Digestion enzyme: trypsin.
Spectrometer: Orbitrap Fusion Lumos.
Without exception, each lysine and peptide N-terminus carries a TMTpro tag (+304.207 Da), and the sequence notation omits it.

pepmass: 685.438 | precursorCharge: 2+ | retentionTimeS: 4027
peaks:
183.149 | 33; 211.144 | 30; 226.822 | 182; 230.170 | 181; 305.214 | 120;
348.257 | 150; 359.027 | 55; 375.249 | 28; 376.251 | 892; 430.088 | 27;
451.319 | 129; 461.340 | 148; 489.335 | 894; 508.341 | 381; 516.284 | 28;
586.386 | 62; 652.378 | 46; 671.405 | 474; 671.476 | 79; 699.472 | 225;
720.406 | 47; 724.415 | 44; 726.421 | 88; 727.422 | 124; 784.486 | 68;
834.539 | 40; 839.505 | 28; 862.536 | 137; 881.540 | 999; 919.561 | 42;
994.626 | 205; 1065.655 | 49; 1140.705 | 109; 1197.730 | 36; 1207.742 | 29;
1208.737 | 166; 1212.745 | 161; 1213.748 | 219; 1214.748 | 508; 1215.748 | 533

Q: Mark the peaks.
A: 451.319 -> y1, 508.341 -> y2, 671.405 -> y3, 784.486 -> y4, 881.540 -> y5, 994.626 -> y6, 376.251 -> b1, 489.335 -> b2, 586.386 -> b3, 699.472 -> b4, 862.536 -> b5, 919.561 -> b6, 348.257 -> a1, 461.340 -> a2, 671.476 -> a4, 834.539 -> a5, 183.149 -> internal LP-28, 211.144 -> internal LP, 305.214 -> tag ion

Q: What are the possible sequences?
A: ALPIYGK (99%)

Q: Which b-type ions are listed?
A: b1, b2, b3, b4, b5 and b6.

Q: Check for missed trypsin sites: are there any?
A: It has none.

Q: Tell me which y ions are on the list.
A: y1, y2, y3, y4, y5 and y6.